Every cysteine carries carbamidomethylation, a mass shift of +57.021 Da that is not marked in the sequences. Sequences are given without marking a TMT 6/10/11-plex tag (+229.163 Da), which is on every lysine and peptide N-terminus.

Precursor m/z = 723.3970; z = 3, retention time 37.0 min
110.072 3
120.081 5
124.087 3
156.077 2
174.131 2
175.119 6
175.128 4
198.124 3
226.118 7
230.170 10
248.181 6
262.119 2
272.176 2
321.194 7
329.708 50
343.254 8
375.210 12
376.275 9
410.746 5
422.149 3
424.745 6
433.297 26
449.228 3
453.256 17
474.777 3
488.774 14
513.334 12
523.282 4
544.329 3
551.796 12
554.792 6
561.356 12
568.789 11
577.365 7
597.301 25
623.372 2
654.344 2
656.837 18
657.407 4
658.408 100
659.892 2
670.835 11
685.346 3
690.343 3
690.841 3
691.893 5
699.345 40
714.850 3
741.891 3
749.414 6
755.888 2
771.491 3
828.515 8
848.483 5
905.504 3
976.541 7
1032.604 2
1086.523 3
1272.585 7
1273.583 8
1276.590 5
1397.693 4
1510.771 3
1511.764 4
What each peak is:
376.275,y1 +K
433.297,y2 +G
561.356,y3 +Q
658.408,y4 +P
329.708,y4²⁺
771.491,y5 +L
828.515,y6 +G
1032.604,y8 +GF
343.254,b1 +L
577.365,b3 +PH
749.414,b5 +GD
375.210,b5²⁺
848.483,b6 +V
424.745,b6²⁺
905.504,b7 +G
453.256,b7²⁺
976.541,b8 +A
488.774,b8²⁺
568.789,b9²⁺ +C
597.301,b10²⁺ +G
670.835,b11²⁺ +F
1397.693,b12 +G
699.345,b12²⁺
1510.771,b13 +L
755.888,b13²⁺
544.329,y3-NH3
321.194,y4-NH3²⁺
690.343,b12-H2O²⁺
198.124,internal PQ-CO
226.118,internal PQ
262.119,internal GFG
422.149,internal CGFG
110.072,immonium H
120.081,immonium F
230.170,whole tag
690.841,b12-H2O²⁺+i
1511.764,b13+i
Peptide candidates:
#1 LPHGDVGACGFGLPQGK	99%
Modifications: only the fixed ones | Calculated monoisotopic mass: 2167.1614 Da | Precursor error: +3.6 ppm | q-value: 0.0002 | Protein match: DUF1566 domain-containing protein (E8L03_15040, A0ABX6NIY8) | Residues: 217-233 | Taxon: Oceanidesulfovibrio marinus

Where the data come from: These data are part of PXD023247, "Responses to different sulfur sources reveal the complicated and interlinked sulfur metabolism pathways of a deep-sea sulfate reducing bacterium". The sample derives from Oceanidesulfovibrio marinus. Recorded for this sample: run type: fraction series; strain: CS1; material: cells. Enzymatic digestion was performed using trypsin. Peptides were fragmented with HCD and the spectra were recorded on Q Exactive Plus.